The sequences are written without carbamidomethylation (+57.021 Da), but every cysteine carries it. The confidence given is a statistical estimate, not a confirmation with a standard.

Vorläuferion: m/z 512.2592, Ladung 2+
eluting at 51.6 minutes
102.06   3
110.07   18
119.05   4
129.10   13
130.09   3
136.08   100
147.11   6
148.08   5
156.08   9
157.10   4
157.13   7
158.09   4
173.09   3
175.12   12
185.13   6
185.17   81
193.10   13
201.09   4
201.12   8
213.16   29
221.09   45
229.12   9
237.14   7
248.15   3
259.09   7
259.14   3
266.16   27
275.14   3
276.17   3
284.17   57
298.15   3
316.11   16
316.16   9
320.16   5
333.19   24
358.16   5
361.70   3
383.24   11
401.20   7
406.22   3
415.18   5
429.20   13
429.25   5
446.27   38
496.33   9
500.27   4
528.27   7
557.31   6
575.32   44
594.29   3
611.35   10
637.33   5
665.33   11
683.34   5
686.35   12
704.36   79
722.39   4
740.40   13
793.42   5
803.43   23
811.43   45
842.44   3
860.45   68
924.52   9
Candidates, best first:
  YGVEEIGTR (prob. 99%)
Elemental formula: C44H70N12O16; Mass error: +0.6 ppm; Matched intensity: 56%; Backbone bonds with an ion: 8 of 8; Organism: Fusobacterium nucleatum; Order taken from the database: none
Fragment matches:
175.12,y1
276.17,y2
333.19,y3
446.27,y4
575.32,y5
704.36,y6
803.43,y7
860.45,y8
221.09,b2
320.16,b3
158.09,y1-NH3
259.14,y2-NH3
316.16,y3-NH3
429.25,y4-NH3
557.31,y5-H2O
686.35,y6-H2O
842.44,y8-H2O
193.10,a2
129.10,internal GV-CO
157.10,internal GV
201.12,internal VE-CO
229.12,internal VE
259.09,internal EE
358.16,internal VEE
401.20,internal EIGT
415.18,internal GVEE
429.20,internal EEIG
102.06,Imm-E
136.08,Imm-Y
Probably mixed in: VLAEDLVHK, charge 2, m/z 512.30; its peaks: y1 147.11, b2 213.16, y2 284.17, y3 383.24, y4 496.33, b5 528.27, y5 611.35, y6 740.40, y7 811.43, y8 924.52

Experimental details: Material from Fusobacterium nucleatum subsp. nucleatum ATCC 23726 was analysed. Conditions of this sample: strain: ATCC 23726; material: cells; genome: NZ_CP028109.1. Enzymatic digestion was performed using trypsin. Instrument and fragmentation method: Orbitrap Fusion, HCD.